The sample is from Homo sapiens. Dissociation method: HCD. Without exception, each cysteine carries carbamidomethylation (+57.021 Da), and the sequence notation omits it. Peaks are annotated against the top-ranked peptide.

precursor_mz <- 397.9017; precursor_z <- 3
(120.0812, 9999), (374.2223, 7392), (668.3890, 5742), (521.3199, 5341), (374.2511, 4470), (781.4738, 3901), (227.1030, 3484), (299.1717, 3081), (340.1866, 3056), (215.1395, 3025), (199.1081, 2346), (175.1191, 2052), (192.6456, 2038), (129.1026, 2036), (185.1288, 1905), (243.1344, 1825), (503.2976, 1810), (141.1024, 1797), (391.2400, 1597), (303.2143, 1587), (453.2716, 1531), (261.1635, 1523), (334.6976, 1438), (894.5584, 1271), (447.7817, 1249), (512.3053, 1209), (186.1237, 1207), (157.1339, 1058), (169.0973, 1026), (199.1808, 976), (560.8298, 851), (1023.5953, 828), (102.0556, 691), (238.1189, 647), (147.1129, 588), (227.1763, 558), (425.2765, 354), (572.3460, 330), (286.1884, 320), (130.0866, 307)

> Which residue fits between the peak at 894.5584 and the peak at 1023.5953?
Gap: 129.0369 | Match: glutamate (E) | Residue mass: 129.0426

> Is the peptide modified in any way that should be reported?
No, there is none to report.

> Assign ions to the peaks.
{"immonium F": 120.0812, "y9+++": 374.2223, "y5+": 668.3890, "y4+": 521.3199, "y3+": 374.2511, "y6+": 781.4738, "internal PE": 227.1030, "internal PEL": 340.1866, "internal EL-CO": 215.1395, "internal PE-CO": 199.1081, "y1+": 175.1191, "internal EL": 243.1344, "y8-H2O++": 503.2976, "a2+": 141.1024, "y6++": 391.2400, "y2+": 303.2143, "internal PELL": 453.2716, "y4++": 261.1635, "y5++": 334.6976, "y7+": 894.5584, "y7++": 447.7817, "y8++": 512.3053, "b2+": 169.0973, "internal LL-CO": 199.1808, "y9++": 560.8298, "y8+": 1023.5953, "immonium E": 102.0556, "internal LL": 227.1763, "y2-NH3+": 286.1884}

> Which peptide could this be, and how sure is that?
APELLFFAKR
Certainty: 99%
Also possible: nothing close